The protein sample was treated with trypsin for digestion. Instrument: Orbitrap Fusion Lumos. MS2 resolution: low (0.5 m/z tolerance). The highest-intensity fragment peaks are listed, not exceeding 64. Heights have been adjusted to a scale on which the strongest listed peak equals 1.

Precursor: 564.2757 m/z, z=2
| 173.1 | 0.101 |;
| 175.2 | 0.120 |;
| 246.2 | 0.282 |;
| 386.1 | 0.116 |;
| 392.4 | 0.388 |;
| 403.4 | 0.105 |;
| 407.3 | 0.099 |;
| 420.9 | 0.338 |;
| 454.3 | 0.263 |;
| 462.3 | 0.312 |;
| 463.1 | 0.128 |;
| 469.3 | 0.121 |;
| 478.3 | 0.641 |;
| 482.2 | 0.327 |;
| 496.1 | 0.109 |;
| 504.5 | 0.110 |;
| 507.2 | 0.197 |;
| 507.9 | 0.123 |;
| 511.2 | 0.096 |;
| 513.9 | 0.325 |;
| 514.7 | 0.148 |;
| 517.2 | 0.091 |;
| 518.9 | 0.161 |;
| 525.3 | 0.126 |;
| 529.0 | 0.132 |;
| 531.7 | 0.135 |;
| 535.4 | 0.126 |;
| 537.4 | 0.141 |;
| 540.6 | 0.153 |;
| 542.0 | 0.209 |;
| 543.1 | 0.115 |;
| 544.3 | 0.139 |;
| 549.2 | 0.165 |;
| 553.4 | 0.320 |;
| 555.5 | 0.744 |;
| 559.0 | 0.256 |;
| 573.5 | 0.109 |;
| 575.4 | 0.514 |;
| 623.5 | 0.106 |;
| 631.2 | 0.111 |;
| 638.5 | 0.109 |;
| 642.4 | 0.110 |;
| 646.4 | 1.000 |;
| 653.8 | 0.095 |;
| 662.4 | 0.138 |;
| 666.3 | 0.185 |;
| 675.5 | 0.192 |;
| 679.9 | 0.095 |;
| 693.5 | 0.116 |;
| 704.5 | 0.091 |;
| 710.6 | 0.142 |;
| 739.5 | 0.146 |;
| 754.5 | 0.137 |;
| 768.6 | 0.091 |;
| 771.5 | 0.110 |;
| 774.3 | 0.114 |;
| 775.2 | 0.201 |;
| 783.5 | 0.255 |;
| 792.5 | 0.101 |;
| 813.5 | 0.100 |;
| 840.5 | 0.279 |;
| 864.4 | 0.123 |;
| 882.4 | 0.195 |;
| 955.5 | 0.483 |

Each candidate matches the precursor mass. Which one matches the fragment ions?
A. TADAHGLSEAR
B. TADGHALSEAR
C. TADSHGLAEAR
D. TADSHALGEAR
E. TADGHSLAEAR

The answer is TADGHALSEAR, option B. The number of matched b and y ions is 14 for A, 17 for B, 10 for C, 9 for D and 14 for E.

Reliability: 0.99
Assignments:
b2: 173.1
y1: 175.2
y2: 246.2
y7^2: 392.4
y8^2: 420.9
y4: 462.3
y4 M+1: 463.1
y9^2: 478.3
b5: 482.2
y10^2: 513.9
b6: 553.4
prec-H2O^2: 555.5
y5: 575.4
y6: 646.4
b7: 666.3
y7: 783.5
y8: 840.5
b9-H2O: 864.4
b9: 882.4
y9: 955.5